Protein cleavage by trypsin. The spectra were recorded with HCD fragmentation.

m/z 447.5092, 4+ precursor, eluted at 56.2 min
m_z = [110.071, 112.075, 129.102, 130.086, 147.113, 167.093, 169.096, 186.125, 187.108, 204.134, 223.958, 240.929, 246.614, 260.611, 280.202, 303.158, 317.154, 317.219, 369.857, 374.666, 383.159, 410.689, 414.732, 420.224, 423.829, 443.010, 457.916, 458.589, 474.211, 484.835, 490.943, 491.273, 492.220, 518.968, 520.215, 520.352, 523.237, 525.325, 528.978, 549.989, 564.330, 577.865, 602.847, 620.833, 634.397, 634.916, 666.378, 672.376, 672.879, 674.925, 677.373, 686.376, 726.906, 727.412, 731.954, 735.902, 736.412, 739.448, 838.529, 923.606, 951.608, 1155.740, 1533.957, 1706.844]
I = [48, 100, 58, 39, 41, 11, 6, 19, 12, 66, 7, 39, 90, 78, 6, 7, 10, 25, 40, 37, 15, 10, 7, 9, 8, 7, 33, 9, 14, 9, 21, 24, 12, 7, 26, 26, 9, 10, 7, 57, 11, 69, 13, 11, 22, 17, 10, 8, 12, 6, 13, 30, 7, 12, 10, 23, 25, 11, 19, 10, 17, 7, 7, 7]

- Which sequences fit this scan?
  (ac)-PGEGHLDALLRGLVLGK [almost certain]

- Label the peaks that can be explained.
  147.11 → y1
204.13 → y2
317.22 → y3
484.84 → y9^2
520.35 → y10^2
577.87 → y11^2
549.99 → y16^3
383.16 → b4
520.22 → b5
260.61 → b5^2
317.15 → b6^2
374.67 → b7^2
420.22 → b12^3
686.38 → b13^2
457.92 → b13^3
735.90 → b14^2
490.94 → b14^3
129.10 → y1-H2O
130.09 → y1-NH3
186.13 → y2-H2O
187.11 → y2-NH3
620.83 → b12-H2O^2
677.37 → b13-H2O^2
726.91 → b14-H2O^2
112.08 → a1
169.10 → a2
492.22 → a5
443.01 → parent-H2O^4
110.07 → immonium H
491.27 → b14^3 13C

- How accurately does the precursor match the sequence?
  Error -1.4 ppm vs. calculated m/z 447.5098.